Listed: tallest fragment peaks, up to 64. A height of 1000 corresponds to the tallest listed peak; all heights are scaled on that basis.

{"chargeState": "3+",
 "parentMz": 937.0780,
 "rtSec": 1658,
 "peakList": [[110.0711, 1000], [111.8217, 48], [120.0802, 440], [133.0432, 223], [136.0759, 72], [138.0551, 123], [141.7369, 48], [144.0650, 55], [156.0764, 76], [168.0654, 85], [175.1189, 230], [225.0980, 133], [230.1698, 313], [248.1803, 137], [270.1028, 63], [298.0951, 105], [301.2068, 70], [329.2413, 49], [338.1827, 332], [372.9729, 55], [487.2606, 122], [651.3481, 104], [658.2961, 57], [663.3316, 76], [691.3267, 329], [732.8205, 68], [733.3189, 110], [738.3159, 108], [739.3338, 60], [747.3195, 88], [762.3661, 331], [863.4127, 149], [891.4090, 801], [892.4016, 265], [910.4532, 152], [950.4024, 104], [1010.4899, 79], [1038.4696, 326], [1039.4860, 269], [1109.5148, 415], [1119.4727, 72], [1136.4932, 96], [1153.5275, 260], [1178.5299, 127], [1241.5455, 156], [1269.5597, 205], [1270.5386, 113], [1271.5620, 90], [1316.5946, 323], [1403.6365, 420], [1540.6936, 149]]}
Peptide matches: {"(tmt)-AC(cam)TEAEFAC(cam)HSYNEC(cam)VALEYR": 0.99}
Formula: C116[13C]4H178N31[15N]O40S3
Explained intensity: 81%
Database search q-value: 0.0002
Taxon: Homo sapiens
Order not shown by the fragments: C2-E4, C15-V16, A17-E19
Fragment assignments:
imm H 110.0711
b6 891.4090
imm F 120.0802
y11 1403.6365
b8 1109.5148
y2 338.1827
b5 762.3661
b4 691.3267
b7 1038.4696
y10 1316.5946
intact tag 230.1698
y8 1039.4860
y9 1153.5275
y1 175.1189
imm C(cam) 133.0432
b9 1269.5597
a9 1241.5455
y7 910.4532
a6 863.4127
y12 1540.6936
internal HS 225.0980
b11-18^2 738.3159
internal C(cam)H 298.0951
y5 651.3481
b14^2 950.4024
y9-17 1136.4932
b11^2 747.3195
a4 663.3316
imm Y 136.0759
b1 301.2068
internal C(cam)H-28 270.1028

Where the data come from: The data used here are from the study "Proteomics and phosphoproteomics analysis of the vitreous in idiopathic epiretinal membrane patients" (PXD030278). The biological source of the sample is Homo sapiens. Recorded for this sample: material: vitreous humor. The protein sample was treated with trypsin for digestion. Run on Orbitrap Exploris 480, fragmented with HCD.